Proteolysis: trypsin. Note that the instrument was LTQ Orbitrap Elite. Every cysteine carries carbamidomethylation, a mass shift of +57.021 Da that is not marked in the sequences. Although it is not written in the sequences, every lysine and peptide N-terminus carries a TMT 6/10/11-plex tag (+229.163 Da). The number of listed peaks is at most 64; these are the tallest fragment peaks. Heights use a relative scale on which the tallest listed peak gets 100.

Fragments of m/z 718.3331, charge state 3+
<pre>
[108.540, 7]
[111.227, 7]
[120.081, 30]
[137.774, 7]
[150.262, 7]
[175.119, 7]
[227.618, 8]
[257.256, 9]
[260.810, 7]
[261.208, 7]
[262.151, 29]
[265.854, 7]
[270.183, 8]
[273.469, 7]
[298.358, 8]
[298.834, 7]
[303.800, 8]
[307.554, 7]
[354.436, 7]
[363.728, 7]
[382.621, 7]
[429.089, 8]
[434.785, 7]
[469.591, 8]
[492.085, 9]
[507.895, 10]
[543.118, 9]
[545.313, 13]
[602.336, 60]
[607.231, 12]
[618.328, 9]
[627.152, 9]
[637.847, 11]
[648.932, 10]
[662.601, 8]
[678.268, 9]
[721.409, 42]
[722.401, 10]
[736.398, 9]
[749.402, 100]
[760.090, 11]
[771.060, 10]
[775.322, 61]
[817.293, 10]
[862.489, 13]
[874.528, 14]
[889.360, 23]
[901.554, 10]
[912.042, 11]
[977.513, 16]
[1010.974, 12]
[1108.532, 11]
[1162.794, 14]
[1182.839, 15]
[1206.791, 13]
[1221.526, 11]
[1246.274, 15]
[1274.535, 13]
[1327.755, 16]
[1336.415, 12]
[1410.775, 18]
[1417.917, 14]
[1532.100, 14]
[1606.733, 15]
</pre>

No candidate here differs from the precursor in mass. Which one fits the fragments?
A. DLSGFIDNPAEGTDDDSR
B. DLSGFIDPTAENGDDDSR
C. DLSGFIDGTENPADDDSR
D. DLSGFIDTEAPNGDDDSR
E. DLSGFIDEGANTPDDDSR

DLSGFIDGTENPADDDSR (C).

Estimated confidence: 99%
Interpreted peaks: 749.40 (b5), 775.32 (y7), 602.34 (b4), 721.41 (a5), 120.08 (imm(F)), 262.15 (y2), 889.36 (y8), 977.51 (b7), 545.31 (b3), 862.49 (b6), 607.23 (y5), 678.27 (y6), 175.12 (y1)